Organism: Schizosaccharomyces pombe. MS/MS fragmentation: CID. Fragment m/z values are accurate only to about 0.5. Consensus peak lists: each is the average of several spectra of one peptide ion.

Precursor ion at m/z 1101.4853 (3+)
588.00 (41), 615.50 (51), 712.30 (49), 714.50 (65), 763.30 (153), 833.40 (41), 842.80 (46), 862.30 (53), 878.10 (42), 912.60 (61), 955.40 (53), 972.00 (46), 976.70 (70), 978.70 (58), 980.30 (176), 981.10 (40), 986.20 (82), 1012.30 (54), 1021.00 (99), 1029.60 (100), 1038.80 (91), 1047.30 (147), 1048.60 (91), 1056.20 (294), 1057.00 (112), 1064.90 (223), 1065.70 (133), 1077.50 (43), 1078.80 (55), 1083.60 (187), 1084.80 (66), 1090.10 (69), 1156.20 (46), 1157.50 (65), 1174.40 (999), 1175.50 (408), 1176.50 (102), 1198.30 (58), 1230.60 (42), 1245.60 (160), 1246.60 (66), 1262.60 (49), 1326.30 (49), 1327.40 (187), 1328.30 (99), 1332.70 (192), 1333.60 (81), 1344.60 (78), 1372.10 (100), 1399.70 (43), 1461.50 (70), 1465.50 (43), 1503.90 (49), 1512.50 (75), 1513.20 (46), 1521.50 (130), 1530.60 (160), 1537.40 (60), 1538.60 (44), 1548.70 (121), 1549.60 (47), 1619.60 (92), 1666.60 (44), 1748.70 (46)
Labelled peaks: 588.00 [y11²⁺] | 763.30 [y7] | 862.30 [y8] | 878.10 [b15²⁺] | 955.40 [b8-NH3] | 980.30 [y19²⁺] | 986.20 [b17²⁺] | 1029.60 [b18²⁺] | 1056.20 [b19-H2O²⁺] | 1064.90 [b19²⁺] | 1077.50 [y10] | 1174.40 [y11] | 1175.50 [y11 M+1] | 1245.60 [y12] | 1246.60 [y12 M+1] | 1327.40 [b11-NH3] | 1328.30 [b11-NH3 M+1] | 1332.70 [y13] | 1333.60 [y13 M+1] | 1344.60 [b11] | 1461.50 [y14] | 1530.60 [y28²⁺ or b28²⁺] | 1548.70 [y15] | 1549.60 [y15 M+1] | 1619.60 [y16] | 1666.60 [b14-NH3] | 1748.70 [y17]
Proposed peptide: QNDENEKNENEPIEASESAPTNVSDSTEPK
Estimated confidence: 0.99
Chemical formula: C132H208N38O61 | Share of listed intensity explained: 61% | Cleavages seen: 11 of 29 | Order taken from the database: Q1-E11, P12-I13, T21-N22, S24-K30